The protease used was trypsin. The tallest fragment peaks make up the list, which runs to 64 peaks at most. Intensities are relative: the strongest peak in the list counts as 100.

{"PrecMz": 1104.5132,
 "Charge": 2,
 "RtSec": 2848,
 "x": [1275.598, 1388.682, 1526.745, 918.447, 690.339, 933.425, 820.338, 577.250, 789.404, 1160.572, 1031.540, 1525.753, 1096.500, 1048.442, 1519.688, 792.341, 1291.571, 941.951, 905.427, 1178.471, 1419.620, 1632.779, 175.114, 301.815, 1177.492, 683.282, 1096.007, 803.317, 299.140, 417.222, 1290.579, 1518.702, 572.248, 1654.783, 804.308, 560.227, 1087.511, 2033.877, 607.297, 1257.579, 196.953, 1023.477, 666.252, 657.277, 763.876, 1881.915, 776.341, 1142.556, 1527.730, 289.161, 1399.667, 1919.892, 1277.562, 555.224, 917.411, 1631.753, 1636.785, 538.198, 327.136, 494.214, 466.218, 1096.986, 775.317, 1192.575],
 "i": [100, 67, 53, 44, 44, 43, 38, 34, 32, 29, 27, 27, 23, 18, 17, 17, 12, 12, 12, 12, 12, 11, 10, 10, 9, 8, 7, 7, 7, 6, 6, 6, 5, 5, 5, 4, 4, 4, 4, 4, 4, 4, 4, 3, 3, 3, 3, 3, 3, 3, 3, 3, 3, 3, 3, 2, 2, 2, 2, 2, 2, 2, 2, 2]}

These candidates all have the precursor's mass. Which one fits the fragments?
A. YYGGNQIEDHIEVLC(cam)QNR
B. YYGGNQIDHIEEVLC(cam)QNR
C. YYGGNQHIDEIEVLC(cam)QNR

Final answer: C, YYGGNQHIDEIEVLC(cam)QNR. b and y ion matches: 19 for A, 19 for B and 25 for C.

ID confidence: very high
What each peak is: 289.161 (y2) | 299.140 (a2) | 327.136 (b2) | 417.222 (y3) | 538.198 (b5-17) | 555.224 (b5) | 560.227 (y4-17) | 577.250 (y4) | 666.252 (b6-17) | 683.282 (b6) | 690.339 (y5) | 789.404 (y6) | 792.341 (a7) | 803.317 (b7-17) | 820.338 (b7) | 905.427 (a8) | 918.447 (y7) | 933.425 (b8) | 1031.540 (y8) | 1048.442 (b9) | 1096.007 (precursor-17^2) | 1142.556 (y9-18) | 1160.572 (y9) | 1177.492 (b10) | 1257.579 (y10-18) | 1275.598 (y10) | 1290.579 (b11) | 1388.682 (y11) | 1419.620 (b12) | 1518.702 (b13) | 1525.753 (y12) | 1631.753 (b14) | 1636.785 (y13-17) | 1881.915 (y16) | 1919.892 (b16) | 2033.877 (b17)